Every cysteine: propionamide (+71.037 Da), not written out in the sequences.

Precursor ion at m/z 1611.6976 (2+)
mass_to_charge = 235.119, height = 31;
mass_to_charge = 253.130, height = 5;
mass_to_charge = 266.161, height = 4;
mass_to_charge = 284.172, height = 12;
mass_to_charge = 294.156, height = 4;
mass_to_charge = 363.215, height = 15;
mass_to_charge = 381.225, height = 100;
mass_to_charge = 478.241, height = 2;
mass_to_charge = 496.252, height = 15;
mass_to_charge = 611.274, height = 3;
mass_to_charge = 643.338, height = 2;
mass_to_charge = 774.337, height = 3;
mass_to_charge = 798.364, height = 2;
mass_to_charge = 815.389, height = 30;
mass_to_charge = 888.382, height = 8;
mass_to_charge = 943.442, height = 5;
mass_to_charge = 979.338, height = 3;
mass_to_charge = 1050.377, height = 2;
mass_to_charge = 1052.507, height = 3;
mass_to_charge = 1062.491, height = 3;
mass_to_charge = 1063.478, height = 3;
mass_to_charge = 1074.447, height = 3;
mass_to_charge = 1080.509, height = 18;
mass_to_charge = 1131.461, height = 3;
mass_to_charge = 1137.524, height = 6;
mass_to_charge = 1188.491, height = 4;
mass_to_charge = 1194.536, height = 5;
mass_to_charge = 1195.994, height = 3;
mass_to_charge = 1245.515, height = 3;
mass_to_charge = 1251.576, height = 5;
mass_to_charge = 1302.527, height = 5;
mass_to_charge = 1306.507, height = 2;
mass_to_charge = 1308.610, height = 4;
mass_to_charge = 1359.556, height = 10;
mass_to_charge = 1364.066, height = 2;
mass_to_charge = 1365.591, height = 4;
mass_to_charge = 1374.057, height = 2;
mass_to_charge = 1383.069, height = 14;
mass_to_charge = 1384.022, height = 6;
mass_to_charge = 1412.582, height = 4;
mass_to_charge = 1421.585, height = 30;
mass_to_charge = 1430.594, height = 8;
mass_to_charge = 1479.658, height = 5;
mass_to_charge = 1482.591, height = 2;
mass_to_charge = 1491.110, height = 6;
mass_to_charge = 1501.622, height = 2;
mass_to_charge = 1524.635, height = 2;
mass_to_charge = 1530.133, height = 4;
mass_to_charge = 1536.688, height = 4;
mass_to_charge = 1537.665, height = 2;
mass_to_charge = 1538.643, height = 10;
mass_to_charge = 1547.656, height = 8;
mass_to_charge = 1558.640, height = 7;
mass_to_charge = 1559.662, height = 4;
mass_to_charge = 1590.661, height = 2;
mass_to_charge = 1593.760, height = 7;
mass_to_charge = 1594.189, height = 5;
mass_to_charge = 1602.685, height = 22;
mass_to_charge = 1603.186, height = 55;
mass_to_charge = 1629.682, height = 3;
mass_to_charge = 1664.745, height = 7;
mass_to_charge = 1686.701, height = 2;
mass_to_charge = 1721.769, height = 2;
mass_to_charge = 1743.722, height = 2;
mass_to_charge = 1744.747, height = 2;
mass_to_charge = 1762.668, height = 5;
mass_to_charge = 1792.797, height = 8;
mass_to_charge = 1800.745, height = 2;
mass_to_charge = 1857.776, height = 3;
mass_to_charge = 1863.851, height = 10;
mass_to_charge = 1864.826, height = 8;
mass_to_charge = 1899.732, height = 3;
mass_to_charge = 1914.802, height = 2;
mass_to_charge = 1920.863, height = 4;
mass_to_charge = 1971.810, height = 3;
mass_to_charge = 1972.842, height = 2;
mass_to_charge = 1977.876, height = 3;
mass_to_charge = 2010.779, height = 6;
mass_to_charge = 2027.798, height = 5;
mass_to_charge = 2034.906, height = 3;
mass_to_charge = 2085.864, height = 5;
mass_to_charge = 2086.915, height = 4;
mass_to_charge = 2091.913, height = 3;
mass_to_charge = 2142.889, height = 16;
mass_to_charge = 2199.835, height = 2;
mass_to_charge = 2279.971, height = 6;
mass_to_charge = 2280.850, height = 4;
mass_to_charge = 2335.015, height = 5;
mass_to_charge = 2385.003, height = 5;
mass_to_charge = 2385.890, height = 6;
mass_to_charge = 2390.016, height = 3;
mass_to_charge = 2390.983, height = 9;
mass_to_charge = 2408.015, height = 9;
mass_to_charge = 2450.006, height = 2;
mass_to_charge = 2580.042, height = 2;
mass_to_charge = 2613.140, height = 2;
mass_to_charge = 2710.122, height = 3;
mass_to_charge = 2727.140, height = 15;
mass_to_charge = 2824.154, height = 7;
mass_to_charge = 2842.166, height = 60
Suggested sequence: LKTDNAGDQHGGGGGGGGGAGAAGGGGGGENYDDPHK
Est. probability: 75%
Other possibilities: KLTDNAGDQHGGGGGGGGGAGAAGGGGGGENYDDPHK 25%
Peak identities under the best match: y3+ = 381.225 | b34+ = 2842.166 | precursor-NH3++ = 1603.186 | int(PH) = 235.119 | b8+ = 815.389 | b34++ = 1421.585 | precursor-H2O++ = 1602.685 | b10+ = 1080.509 | y27+ = 2142.889 | y4+ = 496.252 | b33+ = 2727.140 | y3-H2O+ = 363.215 | y33++ = 1383.069 | y2+ = 284.172 | y14+ = 1359.556 | b23+ = 1863.851 | b36++ = 1538.643 | y29-NH3+ = 2390.983 | y29+ = 2408.015 | y15+ = 1430.594 | b22+ = 1792.797 | y7+ = 888.382 | b20+ = 1664.745 | y17+ = 1558.640 | b34-H2O+ = 2824.154 | b11+ = 1137.524 | y28+ = 2279.971 | y35++ = 1491.110 | b30+ = 2335.015 | y26+ = 2085.864 | b13+ = 1251.576 | y13+ = 1302.527 | b9+ = 943.442 | b12+ = 1194.536 | b17+ = 1479.658 | y2-H2O+ = 266.161 | b18+ = 1536.688 | y15-H2O+ = 1412.582 | b24+ = 1920.863 | b15+ = 1365.591 | b14+ = 1308.610 | b36-NH3++ = 1530.133 | y11+ = 1188.491 | y6+ = 774.337 | y10+ = 1131.461 | b25+ = 1977.876 | y29-NH3++ = 1195.994 | y5+ = 611.274 | y29-H2O+ = 2390.016 | y9+ = 1074.447 | y12+ = 1245.515 | y24+ = 1971.810 | b27+ = 2091.913 | b10-NH3+ = 1063.478 | b10-H2O+ = 1062.491 | a10+ = 1052.507 | y18+ = 1629.682 | b33-NH3+ = 2710.122 | b26+ = 2034.906 | y22+ = 1857.776 | b33++ = 1364.066 | y21+ = 1800.745 | y31+ = 2580.042 | b6+ = 643.338 | y20+ = 1743.722 | b21+ = 1721.769 | y35-NH3++ = 1482.591 | y4-H2O+ = 478.241 | y19+ = 1686.701 | y33-H2O++ = 1374.057 | b8-NH3+ = 798.364 | y16+ = 1501.622 | y23+ = 1914.802

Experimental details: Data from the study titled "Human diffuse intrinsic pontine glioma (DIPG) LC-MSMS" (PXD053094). Biological source: Homo sapiens. The study examines how H3.3K27M oncohistones drive CREB5/ID1 expression to sustain stem-like states in diffuse intrinsic pontine glioma cells, and how CREB5 cooperates with BRG1. Flag-tag immunoprecipitation coupled with mass spectrometry was used to identify interaction partners of a Flag-tagged bait, compared with an empty-vector control. Recorded for this sample: material: anti-Flag immunoprecipitate from whole-cell lysate; extract: Flag affinity pull-down, SDS-PAGE gel bands. Enzyme used for proteolysis: trypsin. Mass spectrometer: Q Exactive HF. Fragmentation method: HCD.